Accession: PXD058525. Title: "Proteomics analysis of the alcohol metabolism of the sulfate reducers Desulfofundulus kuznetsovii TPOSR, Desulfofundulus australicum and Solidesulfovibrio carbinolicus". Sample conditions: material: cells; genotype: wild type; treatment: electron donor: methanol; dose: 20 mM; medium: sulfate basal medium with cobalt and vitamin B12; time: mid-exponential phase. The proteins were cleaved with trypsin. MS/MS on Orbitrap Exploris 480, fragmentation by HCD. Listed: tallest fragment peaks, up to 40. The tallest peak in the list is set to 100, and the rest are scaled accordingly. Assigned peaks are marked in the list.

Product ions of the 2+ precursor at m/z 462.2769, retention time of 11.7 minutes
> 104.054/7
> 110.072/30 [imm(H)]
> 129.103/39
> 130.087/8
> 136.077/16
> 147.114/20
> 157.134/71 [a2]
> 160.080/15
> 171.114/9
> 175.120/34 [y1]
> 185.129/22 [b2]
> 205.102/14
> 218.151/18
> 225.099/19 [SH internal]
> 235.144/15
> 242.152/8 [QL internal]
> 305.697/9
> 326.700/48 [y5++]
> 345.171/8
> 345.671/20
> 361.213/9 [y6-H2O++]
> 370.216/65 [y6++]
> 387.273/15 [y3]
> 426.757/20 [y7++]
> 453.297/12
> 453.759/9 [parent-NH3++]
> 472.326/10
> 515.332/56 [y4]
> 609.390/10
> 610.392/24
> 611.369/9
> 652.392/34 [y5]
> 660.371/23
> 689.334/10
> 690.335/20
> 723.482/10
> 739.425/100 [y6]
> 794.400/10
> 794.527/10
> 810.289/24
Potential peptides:
- ALSHQLVR	very strong, 99%
Modified residues: none | Theoretical neutral mass: 922.5348 Da | Share of listed intensity explained: 59% | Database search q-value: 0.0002 | From protein: Flavin-dependent thymidylate synthase (thyX, A0A4P6HIH8) | Order not fixed by the main ion series: L6-V7